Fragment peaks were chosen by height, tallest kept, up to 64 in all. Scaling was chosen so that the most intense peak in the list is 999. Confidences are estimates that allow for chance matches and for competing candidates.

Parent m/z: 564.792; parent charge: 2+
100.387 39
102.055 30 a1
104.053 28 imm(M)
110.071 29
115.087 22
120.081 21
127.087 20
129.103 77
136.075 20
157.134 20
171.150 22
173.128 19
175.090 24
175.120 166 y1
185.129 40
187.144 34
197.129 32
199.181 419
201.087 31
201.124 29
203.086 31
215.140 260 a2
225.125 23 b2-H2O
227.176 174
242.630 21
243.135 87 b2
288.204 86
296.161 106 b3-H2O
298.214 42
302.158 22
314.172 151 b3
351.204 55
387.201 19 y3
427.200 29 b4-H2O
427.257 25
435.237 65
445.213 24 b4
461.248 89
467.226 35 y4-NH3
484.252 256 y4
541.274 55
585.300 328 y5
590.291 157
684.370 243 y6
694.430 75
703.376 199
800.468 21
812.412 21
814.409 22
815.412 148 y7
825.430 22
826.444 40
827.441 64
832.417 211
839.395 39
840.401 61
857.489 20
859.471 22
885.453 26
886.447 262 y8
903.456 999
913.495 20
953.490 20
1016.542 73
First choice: EIAMVTPPDR
P(correct): 0.99
Also possible: none
Elemental formula: C48H81N13O16S; Calculated monoisotopic mass: 1127.5645 Da; Intensity explained: 37%; Measured neutral mass: 1127.569 Da

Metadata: Organism of origin: Desulfofundulus sp. TPOSR. Experimental condition: strain: TPOSR (DSM 110707); genome: GCF_011393055.1; material: cells; treatment: lactate (20 mM) as electron donor; time: mid-exponential phase. The protease used was trypsin. Fragment spectra were generated by HCD and measured on Orbitrap Exploris 480.